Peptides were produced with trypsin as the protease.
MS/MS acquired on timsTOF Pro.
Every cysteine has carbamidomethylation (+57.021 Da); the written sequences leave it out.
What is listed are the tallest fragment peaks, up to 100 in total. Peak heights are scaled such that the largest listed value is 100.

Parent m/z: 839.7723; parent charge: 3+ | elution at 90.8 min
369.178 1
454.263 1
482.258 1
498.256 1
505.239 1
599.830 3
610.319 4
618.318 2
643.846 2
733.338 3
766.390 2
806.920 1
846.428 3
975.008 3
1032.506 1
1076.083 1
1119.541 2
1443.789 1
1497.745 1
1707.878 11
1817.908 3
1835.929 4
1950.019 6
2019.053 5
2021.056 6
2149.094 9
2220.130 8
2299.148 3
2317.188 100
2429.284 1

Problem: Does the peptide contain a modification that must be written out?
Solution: None to report.

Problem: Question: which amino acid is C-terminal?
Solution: Arginine [R].

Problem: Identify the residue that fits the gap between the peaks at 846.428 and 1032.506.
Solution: Observed difference: 186.078. Matching residue: tryptophan (W). Residue mass: 186.079.

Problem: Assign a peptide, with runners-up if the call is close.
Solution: SLPAEALQPLQHLSWLDLSENR
Reliability: near certain, 99%

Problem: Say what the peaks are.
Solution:
- 369.18: internal PAEA
- 482.26: internal PAEAL
- 498.26: b5
- 505.24: y4
- 610.32: internal PAEALQ
- 618.32: y5
- 733.34: y6
- 846.43: y7
- 975.01: y16^2
- 1032.51: y8
- 1119.54: y9
- 1497.75: y12
- 1707.88: y14
- 1817.91: y15-H2O
- 1835.93: y15
- 2149.09: y18
- 2220.13: y19
- 2299.15: y20-H2O
- 2317.19: y20

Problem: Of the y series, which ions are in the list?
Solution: y4, y5, y6, y7, y8, y9, y12, y14, y15, y16, y18, y19 and y20.

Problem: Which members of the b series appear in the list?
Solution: b5.